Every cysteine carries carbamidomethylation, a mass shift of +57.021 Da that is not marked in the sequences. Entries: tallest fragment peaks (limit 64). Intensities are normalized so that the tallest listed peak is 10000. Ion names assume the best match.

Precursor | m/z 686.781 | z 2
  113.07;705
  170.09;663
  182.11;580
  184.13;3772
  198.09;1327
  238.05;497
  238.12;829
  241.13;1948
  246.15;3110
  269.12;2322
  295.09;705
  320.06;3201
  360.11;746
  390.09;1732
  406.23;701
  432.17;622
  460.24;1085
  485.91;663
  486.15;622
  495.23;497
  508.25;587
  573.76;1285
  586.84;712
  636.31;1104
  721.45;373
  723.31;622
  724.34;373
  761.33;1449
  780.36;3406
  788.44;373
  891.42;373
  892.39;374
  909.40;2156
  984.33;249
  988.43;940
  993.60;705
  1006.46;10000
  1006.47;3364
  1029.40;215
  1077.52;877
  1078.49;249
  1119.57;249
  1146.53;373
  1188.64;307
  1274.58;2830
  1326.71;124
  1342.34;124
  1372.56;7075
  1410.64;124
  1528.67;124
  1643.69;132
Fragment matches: 198.09 = b3-H3PO4 | 246.15 = y2 | 269.12 = b4-H3PO4 | 508.25 = y4 | 573.76 = y11-H3PO4++ | 636.31 = y5 | 780.36 = y7 | 909.40 = y8
Plausible peptides: {"AGS[Phospho]APEGSQFDAR": 0.99}
Intensity explained: 23%; Bond coverage: 5 of 12; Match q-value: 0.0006; Residues whose order the peaks leave open: A1-P5, G7-S8, F10-D11, A12-R13

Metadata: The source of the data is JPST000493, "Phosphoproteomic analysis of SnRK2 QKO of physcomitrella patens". Conditions of this sample: organism: Physcomitrella patens. Proteolysis was carried out with trypsin. Measurements were performed with TripleTOF 5600 as the instrument.